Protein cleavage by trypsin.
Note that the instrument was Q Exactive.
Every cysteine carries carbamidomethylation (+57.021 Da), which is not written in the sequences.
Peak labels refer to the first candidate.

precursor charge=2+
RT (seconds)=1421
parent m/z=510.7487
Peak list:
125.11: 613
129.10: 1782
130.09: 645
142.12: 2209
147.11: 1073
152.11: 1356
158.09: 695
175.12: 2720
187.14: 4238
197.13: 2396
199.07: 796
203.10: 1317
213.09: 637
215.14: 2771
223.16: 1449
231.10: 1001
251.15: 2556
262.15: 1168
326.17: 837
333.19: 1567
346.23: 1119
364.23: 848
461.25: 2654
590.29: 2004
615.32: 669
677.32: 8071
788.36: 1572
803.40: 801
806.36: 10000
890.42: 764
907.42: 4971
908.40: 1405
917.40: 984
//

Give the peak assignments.
158.09 y1-NH3, 175.12 y1, 187.14 a2, 197.13 b2-H2O, 203.10 internal TE-CO, 213.09 internal TE-H2O, 215.14 b2, 231.10 internal TE, 262.15 y2, 326.17 b3-H2O, 333.19 y3, 461.25 y4, 590.29 y5, 677.32 y6, 788.36 y7-H2O, 806.36 y7, 907.42 y8

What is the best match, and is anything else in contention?
#1 LTESEQASR (0.99)

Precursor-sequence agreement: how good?
The error is -5.4 ppm relative to the theoretical m/z of 510.7515.

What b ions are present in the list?
b2.